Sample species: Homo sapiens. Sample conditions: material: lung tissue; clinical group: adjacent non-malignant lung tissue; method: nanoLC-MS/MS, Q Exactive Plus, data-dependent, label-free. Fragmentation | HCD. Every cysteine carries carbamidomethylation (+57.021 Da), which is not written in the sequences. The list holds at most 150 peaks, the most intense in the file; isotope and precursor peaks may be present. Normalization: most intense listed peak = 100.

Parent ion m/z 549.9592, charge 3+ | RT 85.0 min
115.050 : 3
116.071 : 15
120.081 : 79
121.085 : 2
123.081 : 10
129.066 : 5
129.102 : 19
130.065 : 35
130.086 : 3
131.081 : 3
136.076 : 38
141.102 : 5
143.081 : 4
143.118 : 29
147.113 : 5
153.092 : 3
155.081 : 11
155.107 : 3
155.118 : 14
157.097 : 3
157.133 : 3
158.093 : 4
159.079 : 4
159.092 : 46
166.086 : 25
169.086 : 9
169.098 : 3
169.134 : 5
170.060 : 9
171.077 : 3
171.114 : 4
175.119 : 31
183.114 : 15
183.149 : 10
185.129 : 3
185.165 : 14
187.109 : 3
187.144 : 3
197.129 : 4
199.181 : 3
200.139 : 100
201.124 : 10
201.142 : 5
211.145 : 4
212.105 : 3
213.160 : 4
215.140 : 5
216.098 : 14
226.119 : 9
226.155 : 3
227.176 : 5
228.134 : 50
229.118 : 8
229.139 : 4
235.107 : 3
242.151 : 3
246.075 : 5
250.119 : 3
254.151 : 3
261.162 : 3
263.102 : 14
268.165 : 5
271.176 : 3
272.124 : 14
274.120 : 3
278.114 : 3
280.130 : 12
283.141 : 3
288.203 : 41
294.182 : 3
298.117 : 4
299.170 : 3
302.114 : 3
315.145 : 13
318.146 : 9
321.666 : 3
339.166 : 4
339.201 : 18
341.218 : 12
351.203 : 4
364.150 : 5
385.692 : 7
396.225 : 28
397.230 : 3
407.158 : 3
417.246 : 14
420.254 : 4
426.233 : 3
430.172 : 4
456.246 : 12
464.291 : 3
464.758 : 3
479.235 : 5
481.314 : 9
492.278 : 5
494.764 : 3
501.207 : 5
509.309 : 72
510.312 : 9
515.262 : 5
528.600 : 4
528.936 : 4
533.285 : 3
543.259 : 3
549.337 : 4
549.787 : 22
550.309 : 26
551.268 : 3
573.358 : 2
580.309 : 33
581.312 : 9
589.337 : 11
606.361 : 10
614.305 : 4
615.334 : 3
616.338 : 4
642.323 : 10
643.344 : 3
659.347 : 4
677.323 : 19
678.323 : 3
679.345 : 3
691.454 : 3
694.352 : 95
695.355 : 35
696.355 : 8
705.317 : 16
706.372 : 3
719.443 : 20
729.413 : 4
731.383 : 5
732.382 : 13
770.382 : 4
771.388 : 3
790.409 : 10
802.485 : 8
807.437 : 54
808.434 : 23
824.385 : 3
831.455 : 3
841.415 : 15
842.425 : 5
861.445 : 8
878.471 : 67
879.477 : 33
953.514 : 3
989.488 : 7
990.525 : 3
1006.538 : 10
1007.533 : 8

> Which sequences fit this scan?
NILDWQALNYEIR [99%]

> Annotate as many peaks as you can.
136.076 [Imm-Y], 157.133 [AL-28 internal], 158.093 [y1-17], 159.092 [Imm-W], 175.119 [y1], 185.129 [AL internal], 199.181 [IL-28 internal], 200.139 [a2], 201.124 [LD-28 internal], 201.142 [a2 13C], 227.176 [IL internal], 228.134 [b2], 229.118 [LD internal], 229.139 [b2 13C], 250.119 [NY-28 internal], 271.176 [y2-17], 274.120 [DW-28 internal], 278.114 [NY internal], 288.203 [y2], 299.170 [ALN internal], 302.114 [DW internal], 315.145 [WQ internal], 339.166 [y5-17(2+)], 341.218 [b3], 407.158 [NYE internal], 417.246 [y3], 430.172 [DWQ internal], 456.246 [b4], 494.764 [y8-18(2+)], 501.207 [DWQA internal], 543.259 [LDWQ internal], 580.309 [y4], 581.312 [y4 13C], 642.323 [b5], 677.323 [y5-17], 678.323 [y5-17 13C], 694.352 [y5], 695.355 [y5 13C], 696.355 [y5 13C2], 770.382 [b6], 771.388 [b6 13C], 790.409 [y6-17], 807.437 [y6], 808.434 [y6 13C], 841.415 [b7], 842.425 [b7 13C], 861.445 [y7-17], 878.471 [y7], 879.477 [y7 13C], 1006.538 [y8], 1007.533 [y8 13C]

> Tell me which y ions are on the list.
y1, y2, y3, y4, y5, y6, y7 and y8.